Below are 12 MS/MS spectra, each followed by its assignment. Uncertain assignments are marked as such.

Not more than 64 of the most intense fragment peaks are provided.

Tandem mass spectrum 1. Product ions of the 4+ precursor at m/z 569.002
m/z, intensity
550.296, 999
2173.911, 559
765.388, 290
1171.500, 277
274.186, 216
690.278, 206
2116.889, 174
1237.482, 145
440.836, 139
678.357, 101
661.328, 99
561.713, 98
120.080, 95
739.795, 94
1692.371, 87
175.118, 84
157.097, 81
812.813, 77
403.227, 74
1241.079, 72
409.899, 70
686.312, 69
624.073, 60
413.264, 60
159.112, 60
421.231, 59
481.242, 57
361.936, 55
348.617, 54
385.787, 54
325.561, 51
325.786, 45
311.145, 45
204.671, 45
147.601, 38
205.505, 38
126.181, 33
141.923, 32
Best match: VGSVDAEEDSIPAAESQFEVR + a calcium ion in place of two protons (+37.947 Da) (site open) (probable)
Precursor neutral mass: 2271.979 Da
Peak annotations: 120.080 is Imm-F, 157.097 is b2+, 175.118 is y1+, 274.186 is y2+, 403.227 is y3+, 550.296 is y4+, 661.328 is y5-NH3+, 678.357 is y5+, 686.312 is y12++, 765.388 is y6+, 1171.500 is y10+, 2116.889 is y19+, 2173.911 is y20+

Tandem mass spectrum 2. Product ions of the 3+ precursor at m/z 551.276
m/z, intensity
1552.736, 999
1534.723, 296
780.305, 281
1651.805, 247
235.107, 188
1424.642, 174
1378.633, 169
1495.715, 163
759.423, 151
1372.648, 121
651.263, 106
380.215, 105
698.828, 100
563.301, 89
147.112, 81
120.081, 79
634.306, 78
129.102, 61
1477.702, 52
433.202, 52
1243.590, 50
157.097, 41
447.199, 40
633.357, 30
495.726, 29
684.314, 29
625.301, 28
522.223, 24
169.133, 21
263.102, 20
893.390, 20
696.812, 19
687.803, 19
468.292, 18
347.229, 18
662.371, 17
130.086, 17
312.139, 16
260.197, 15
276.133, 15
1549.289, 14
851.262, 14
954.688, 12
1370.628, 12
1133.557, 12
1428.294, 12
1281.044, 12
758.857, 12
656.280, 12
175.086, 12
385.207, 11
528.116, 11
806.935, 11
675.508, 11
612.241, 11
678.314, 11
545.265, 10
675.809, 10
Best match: VGVEVEELPVSESLK with a calcium ion in place of two protons (+37.947 Da) (unlocalised) (probable)
Precursor neutral mass: 1650.806 Da
Peak annotations: 129.102 is a2+, 130.086 is y1-NH3+, 147.112 is y1+, 157.097 is b2+, 260.197 is y2+, 347.229 is y3+, 380.215 is y7++, 385.207 is b4+, 545.265 is precursor-H2O+++, 563.301 is y5+, 625.301 is y11-H2O++, 634.306 is y11++, 651.263 is b6+, 662.371 is y6+, 698.828 is y12++, 759.423 is y7+, 780.305 is b7+, 893.390 is b8+, 1378.633 is y12-H2O+, 1477.702 is y13-H2O+, 1495.715 is y13+, 1534.723 is y14-H2O+, 1552.736 is y14+, 1651.805 is precursor+

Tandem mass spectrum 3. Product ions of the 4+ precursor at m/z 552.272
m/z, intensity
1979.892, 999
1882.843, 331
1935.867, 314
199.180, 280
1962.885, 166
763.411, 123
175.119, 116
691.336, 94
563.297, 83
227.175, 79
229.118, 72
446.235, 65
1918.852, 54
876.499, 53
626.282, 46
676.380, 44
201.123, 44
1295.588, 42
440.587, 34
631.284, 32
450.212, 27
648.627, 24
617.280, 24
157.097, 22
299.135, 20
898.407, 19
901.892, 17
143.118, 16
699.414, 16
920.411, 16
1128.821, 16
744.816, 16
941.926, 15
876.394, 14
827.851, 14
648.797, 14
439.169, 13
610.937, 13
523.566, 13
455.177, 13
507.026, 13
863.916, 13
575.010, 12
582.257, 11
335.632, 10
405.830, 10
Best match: LLPSGGISADGPPTTLSGTGVDR and a calcium ion in place of two protons (+37.947 Da), position not fixed by the fragments (uncertain)
Precursor neutral mass: 2205.059 Da
Peak annotations: 157.097 is internal-GV, 175.119 is y1+, 199.180 is a2+, 201.123 is internal-IS, 227.175 is b2+, 299.135 is internal-PSGG, 446.235 is y4+, 691.336 is y7+, 898.407 is y19++, 941.926 is y20++, 1882.843 is y20+, 1979.892 is y21+

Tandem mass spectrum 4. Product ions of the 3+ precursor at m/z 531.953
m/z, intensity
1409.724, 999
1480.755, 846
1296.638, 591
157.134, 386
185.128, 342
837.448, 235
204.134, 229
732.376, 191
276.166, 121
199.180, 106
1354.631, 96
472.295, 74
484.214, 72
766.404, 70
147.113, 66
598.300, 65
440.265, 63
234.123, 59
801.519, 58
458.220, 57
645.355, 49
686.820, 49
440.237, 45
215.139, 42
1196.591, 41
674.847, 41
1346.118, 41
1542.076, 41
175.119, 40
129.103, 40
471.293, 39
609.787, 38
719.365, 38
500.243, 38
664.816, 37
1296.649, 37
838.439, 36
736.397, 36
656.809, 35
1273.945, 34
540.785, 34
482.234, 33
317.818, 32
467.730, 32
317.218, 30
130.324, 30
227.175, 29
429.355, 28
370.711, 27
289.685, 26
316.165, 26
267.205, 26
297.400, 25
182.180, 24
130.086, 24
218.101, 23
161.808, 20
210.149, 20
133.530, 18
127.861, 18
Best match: IALTDNSIVEQALGK plus a sodium ion in place of a proton (+21.982 Da), site not determined (probable)
Precursor neutral mass: 1592.837 Da
Peak annotations: 129.103 is y1-H2O+, 130.086 is y1-NH3+, 147.113 is y1+, 157.134 is a2+, 185.128 is b2+, 204.134 is y2+, 215.139 is internal-LT, 317.218 is y3+, 540.785 is y10++, 598.300 is y11++, 732.376 is y14-NH3++, 766.404 is y7+, 1296.638 is y12+, 1409.724 is y13+, 1480.755 is y14+

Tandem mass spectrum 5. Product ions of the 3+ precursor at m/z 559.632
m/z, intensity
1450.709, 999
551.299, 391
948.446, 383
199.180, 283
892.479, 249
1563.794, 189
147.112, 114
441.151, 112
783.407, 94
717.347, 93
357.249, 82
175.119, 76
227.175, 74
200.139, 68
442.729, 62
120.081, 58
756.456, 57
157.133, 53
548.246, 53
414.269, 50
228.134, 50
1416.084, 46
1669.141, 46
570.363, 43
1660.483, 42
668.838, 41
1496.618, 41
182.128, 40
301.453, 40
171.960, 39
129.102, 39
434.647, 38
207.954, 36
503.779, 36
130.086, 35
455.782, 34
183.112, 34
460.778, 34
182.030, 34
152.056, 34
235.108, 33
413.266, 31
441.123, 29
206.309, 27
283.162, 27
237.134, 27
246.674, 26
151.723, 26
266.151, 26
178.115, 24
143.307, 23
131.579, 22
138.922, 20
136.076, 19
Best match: IINSDEVQSVVNPIK + a sodium ion in place of a proton (+21.982 Da) (site open) (probable)
Precursor neutral mass: 1675.874 Da
Peak annotations: 129.102 is y1-H2O+, 130.086 is y1-NH3+, 147.112 is y1+, 199.180 is a2+, 200.139 is internal-IN-CO, 227.175 is b2+, 228.134 is internal-IN, 357.249 is y3+, 570.363 is y5+, 668.838 is y12++, 717.347 is y13-NH3++, 756.456 is y7+, 1450.709 is y13+, 1563.794 is y14+

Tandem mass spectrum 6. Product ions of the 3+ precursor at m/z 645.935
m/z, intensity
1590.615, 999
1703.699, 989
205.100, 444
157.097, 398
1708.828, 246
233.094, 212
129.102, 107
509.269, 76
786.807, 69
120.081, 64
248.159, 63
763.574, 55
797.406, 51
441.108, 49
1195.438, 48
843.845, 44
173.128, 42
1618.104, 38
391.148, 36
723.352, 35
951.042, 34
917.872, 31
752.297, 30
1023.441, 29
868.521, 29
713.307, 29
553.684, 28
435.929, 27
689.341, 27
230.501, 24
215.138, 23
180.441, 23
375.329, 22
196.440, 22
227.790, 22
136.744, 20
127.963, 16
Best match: TMISDSDYTEFDNFTK with a sodium ion in place of a proton (+21.982 Da) (unlocalised) (uncertain)
Precursor neutral mass: 1934.783 Da
Peak annotations: 120.081 is Imm-F, 129.102 is y1-H2O+, 205.100 is a2+, 233.094 is b2+, 248.159 is y2+, 509.269 is y4+, 752.297 is y12++, 786.807 is y13-H2O++, 843.845 is y14-NH3++, 917.872 is y15++, 1023.441 is y8+, 1590.615 is y13+, 1703.699 is y14+

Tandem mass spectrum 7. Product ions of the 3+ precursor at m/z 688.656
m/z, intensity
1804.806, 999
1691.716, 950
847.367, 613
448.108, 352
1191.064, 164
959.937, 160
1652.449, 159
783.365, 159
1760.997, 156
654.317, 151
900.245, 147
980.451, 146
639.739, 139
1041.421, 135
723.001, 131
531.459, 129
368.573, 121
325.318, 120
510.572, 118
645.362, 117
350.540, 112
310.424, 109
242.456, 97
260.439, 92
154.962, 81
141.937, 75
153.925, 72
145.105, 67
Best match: VDRPADEMAVEEPTEIIGA + a sodium ion in place of a proton (+21.982 Da) (site open) (uncertain)
Precursor neutral mass: 2062.946 Da
Peak annotations: 654.317 is b6+, 783.365 is b7+, 980.451 is y9+, 1691.716 is b15+, 1804.806 is b16+

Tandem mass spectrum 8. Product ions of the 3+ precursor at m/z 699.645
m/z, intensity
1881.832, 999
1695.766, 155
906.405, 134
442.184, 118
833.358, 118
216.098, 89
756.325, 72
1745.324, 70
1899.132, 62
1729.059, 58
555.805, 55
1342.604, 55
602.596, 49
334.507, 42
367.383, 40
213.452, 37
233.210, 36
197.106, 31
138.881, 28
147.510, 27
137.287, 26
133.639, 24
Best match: SQADALEEALDVDDLEADR with a sodium ion in place of a proton (+21.982 Da) (unlocalised) (uncertain)
Precursor neutral mass: 2095.913 Da
Peak annotations: 216.098 is b2+, 756.325 is y13++, 833.358 is y7+, 1342.604 is y12-H2O+, 1695.766 is y15+, 1881.832 is y17+

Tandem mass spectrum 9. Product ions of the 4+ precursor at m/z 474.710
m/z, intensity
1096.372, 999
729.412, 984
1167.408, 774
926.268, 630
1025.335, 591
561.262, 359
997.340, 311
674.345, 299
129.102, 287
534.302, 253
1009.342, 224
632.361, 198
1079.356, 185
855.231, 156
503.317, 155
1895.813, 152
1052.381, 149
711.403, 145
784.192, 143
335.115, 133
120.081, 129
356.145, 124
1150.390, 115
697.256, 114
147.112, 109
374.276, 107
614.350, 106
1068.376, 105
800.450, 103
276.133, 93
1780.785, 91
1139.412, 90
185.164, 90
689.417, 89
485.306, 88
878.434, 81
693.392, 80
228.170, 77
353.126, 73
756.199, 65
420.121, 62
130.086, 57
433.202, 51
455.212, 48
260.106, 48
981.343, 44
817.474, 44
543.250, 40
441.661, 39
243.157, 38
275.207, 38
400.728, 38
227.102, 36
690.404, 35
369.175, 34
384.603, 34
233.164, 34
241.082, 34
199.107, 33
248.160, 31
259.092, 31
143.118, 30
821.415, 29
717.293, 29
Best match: DGEEGEEAAVAAPEEVKK plus a calcium ion in place of two protons (+37.947 Da), site not determined (probable)
Precursor neutral mass: 1894.811 Da
Peak annotations: 129.102 is y1-H2O+, 130.086 is y1-NH3+, 147.112 is y1+, 199.107 is internal-PE-CO, 227.102 is internal-PE, 228.170 is internal-VK, 241.082 is internal-EE-H2O, 243.157 is y4-H2O++, 259.092 is internal-EE, 275.207 is y2+, 356.145 is internal-PEE, 369.175 is internal-AAPE, 374.276 is y3+, 400.728 is y7++, 455.212 is internal-PEEV, 485.306 is y4-H2O+, 503.317 is y4+, 614.350 is y5-H2O+, 632.361 is y5+, 711.403 is y6-H2O+, 729.412 is y6+, 756.199 is a7+, 784.192 is b7+, 800.450 is y7+, 855.231 is b8+, 926.268 is b9+, 997.340 is a10+, 1025.335 is b10+, 1068.376 is a11+, 1096.372 is b11+, 1139.412 is a12+, 1167.408 is b12+, 1780.785 is y17+, 1895.813 is precursor+

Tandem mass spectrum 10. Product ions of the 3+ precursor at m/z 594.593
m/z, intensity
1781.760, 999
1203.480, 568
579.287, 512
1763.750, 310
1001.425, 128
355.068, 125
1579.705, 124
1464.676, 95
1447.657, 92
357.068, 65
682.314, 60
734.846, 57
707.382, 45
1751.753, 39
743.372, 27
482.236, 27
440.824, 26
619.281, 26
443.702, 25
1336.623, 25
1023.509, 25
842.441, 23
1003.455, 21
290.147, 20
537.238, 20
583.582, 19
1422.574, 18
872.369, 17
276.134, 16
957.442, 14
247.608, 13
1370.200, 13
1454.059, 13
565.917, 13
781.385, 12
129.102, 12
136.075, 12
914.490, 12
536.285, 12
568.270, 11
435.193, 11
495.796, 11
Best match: SDDQVESYIKPSYGR with a calcium ion in place of two protons (+37.947 Da); the site is not settled (probable)
Precursor neutral mass: 1780.757 Da
Peak annotations: 136.075 is Imm-Y, 290.147 is y5++, 482.236 is y4+, 579.287 is y5+, 619.281 is y10++, 707.382 is y6+, 1203.480 is b10+, 1336.623 is y11+, 1447.657 is y12-NH3+, 1464.676 is y12+, 1579.705 is y13+, 1781.760 is precursor+

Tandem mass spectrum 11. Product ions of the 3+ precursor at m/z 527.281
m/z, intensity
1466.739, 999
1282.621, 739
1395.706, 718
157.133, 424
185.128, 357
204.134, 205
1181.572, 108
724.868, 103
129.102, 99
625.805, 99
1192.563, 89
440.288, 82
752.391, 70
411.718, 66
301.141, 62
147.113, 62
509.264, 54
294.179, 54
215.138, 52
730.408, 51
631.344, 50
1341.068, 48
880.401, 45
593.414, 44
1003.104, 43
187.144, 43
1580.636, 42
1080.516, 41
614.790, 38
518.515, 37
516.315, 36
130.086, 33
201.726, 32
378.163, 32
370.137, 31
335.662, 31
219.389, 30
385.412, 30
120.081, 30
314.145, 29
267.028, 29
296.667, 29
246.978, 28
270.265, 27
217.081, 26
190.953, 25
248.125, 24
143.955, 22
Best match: IALTDNSIVDQALGK + a sodium ion in place of a proton (+21.982 Da) (site open) (probable)
Precursor neutral mass: 1578.821 Da
Peak annotations: 129.102 is y1-H2O+, 130.086 is y1-NH3+, 147.113 is y1+, 157.133 is a2+, 185.128 is b2+, 187.144 is internal-LT-CO, 204.134 is y2+, 215.138 is internal-LT, 516.315 is y5+, 631.344 is y6+, 724.868 is y14-H2O++, 730.408 is y7+, 1181.572 is y11+, 1282.621 is y12+, 1395.706 is y13+, 1466.739 is y14+

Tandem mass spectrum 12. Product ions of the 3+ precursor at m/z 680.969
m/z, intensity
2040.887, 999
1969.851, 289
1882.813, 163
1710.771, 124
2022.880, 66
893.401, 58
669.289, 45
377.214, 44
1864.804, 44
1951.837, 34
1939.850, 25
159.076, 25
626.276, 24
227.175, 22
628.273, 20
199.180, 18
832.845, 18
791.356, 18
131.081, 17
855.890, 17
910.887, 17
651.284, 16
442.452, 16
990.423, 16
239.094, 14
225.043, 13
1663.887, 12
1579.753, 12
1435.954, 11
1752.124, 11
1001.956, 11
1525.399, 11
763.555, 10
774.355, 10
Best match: ASGDYAIVIAHNPDSDTTR, carrying a calcium ion in place of two protons (+37.947 Da) at an undetermined site (uncertain)
Precursor neutral mass: 2039.885 Da
Peak annotations: 131.081 is a2+, 159.076 is b2+, 377.214 is y3+, 774.355 is y14++, 832.845 is b16++, 855.890 is y15++, 1710.771 is y15+, 1864.804 is y17-H2O+, 1882.813 is y17+, 1951.837 is y18-H2O+, 1969.851 is y18+, 2040.887 is precursor+

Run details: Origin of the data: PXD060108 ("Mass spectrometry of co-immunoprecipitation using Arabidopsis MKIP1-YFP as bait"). Organism of origin: Arabidopsis thaliana. The peptides result from digestion with trypsin. Spectra from Q Exactive. These are deconvoluted peaks, so an ion of higher charge, the precursor included, can appear at its 1+ m/z.